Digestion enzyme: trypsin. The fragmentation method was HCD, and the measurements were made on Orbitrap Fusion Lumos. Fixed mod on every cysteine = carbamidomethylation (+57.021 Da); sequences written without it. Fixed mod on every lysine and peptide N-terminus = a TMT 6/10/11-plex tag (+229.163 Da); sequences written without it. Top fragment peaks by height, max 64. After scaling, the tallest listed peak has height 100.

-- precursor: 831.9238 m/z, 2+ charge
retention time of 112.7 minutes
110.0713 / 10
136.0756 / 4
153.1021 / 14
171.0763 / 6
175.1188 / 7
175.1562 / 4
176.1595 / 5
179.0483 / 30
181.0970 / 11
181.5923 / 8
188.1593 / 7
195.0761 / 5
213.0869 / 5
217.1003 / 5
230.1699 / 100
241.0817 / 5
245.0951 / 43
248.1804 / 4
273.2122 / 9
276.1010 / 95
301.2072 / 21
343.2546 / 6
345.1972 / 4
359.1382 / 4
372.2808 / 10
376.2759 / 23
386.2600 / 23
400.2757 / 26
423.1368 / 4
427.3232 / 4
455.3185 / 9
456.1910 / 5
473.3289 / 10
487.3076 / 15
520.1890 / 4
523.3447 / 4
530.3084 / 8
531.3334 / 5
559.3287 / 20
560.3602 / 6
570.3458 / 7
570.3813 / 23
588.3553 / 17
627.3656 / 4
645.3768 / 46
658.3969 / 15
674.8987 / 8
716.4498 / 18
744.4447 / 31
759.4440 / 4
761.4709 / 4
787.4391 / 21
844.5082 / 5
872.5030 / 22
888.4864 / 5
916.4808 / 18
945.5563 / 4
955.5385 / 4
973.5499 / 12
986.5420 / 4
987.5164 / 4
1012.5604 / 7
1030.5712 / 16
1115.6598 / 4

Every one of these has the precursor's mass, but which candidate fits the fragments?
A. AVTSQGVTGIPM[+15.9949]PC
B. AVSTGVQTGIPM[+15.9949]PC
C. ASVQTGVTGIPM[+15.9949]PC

B, i.e. AVSTGVQTGIPM[+15.9949]PC.

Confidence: 0.95
Close rivals: AVSTGVQTGIP[+15.9949]MPC, 0.05
Peak annotations (best match): 179.0483 y1; 276.1010 y2; 423.1368 y3; 520.1890 y4; 301.2072 b1; 400.2757 b2; 487.3076 b3; 588.3553 b4; 645.3768 b5; 744.4447 b6; 872.5030 b7; 973.5499 b8; 1030.5712 b9; 359.1382 y3-CH4SO; 456.1910 y4-CH4SO; 570.3458 b4-H2O; 627.3656 b5-H2O; 955.5385 b8-H2O; 1012.5604 b9-H2O; 273.2122 a1; 372.2808 a2; 560.3602 a4; 716.4498 a6; 844.5082 a7; 945.5563 a8; 217.1003 PM[+15.9949]-CO internal; 245.0951 PM[+15.9949] internal; 230.1699 cleaved tag